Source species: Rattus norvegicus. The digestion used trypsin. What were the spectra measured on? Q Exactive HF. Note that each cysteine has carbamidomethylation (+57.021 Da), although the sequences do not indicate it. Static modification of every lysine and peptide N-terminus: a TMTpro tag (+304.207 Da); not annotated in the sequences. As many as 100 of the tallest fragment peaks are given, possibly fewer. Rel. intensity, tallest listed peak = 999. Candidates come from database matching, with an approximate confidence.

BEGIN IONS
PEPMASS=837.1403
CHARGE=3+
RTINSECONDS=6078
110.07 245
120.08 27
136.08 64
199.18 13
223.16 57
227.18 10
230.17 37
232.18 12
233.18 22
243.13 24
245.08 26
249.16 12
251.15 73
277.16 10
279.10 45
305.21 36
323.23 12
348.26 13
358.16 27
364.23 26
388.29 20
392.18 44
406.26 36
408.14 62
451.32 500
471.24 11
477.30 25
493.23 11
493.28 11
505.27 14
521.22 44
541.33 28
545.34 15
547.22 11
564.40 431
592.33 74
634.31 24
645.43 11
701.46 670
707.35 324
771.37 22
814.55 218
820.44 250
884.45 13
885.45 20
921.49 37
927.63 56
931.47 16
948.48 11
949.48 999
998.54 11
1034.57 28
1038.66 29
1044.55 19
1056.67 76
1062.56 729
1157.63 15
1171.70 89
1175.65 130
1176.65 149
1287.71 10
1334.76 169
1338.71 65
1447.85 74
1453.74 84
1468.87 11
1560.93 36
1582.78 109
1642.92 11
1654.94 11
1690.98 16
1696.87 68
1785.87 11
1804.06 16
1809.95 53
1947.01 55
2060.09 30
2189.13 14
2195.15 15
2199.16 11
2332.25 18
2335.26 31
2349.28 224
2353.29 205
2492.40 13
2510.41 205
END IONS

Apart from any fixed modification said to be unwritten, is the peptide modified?
None.

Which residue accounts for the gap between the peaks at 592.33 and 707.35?
A residue mass of 115.03, that of aspartate (D), matches the observed gap of 115.02.

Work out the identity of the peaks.
- 110.07: imm. H
- 136.08: imm. Y
- 199.18: internal-II-CO
- 223.16: internal-LH-CO
- 227.18: internal-II
- 243.13: internal-LE
- 245.08: internal-DE
- 249.16: internal-IY-CO
- 251.15: internal-LH
- 277.16: internal-IY
- 279.10: internal-YD
- 305.21: tag ion
- 358.16: internal-DLE
- 364.23: internal-LLH
- 392.18: internal-IYD
- 406.26: b1
- 408.14: internal-YDE
- 451.32: y1
- 471.24: internal-DLEI
- 477.30: b2
- 493.28: internal-ELLH
- 505.27: internal-IIYD
- 521.22: internal-IYDE
- 564.40: y2
- 592.33: b3
- 701.46: y3
- 707.35: b4
- 814.55: y4
- 820.44: b5
- 921.49: a6
- 927.63: y5
- 931.47: b6-H2O
- 949.48: b6
- 1034.57: a7
- 1038.66: y6-H2O
- 1044.55: b7-H2O
- 1056.67: y6
- 1062.56: b7
- 1157.63: b8-H2O
- 1171.70: y7
- 1175.65: b8
- 1176.65: b8 M+1
- 1334.76: y8
- 1338.71: b9
- 1447.85: y9
- 1453.74: b10
- 1560.93: y10
- 1582.78: b11

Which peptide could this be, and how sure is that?
1. TADDLEIIYDELLHIK (99%)

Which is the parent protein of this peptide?
Rap guanine nucleotide exchange factor 4 (Rapgef4, D3KR63), residues 340 to 355.